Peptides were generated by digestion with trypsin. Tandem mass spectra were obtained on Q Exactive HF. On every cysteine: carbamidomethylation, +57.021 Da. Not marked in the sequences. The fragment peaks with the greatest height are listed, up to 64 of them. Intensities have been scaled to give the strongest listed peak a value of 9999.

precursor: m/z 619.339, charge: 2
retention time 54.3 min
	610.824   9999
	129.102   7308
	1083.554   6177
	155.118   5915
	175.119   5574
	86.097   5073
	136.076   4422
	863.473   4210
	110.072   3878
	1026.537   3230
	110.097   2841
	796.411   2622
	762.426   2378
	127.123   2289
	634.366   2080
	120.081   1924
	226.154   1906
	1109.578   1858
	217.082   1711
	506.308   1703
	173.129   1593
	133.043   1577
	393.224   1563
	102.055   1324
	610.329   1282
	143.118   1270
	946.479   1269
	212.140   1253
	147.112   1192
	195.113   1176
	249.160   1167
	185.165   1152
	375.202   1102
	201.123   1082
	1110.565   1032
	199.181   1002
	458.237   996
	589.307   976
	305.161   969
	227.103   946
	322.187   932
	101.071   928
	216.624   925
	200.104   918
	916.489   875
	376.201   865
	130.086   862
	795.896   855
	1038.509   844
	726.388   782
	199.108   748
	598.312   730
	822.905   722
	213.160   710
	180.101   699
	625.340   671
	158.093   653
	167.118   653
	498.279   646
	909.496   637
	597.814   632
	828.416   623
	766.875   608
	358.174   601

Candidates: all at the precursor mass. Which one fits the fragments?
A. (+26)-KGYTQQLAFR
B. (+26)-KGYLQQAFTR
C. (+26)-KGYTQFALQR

Answer: A

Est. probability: 0.90
Assigned peaks: immonium L/I at 86.10, immonium Q at 101.07, immonium F at 120.08, a1 at 127.12, immonium Y at 136.08, b1 at 155.12, y1-NH3 at 158.09, y1 at 175.12, b2-NH3 at 195.11, b2 at 212.14, y2-NH3 at 305.16, y2 at 322.19, b3-NH3 at 358.17, b3 at 375.20, y3-NH3 at 376.20, y3 at 393.22, b4-H2O at 458.24, y4 at 506.31, parent-H2O++ at 610.33, parent-NH3++ at 610.82, y5 at 634.37, y6 at 762.43, y7 at 863.47, b8 at 916.49, y8 at 1026.54, y9 at 1083.55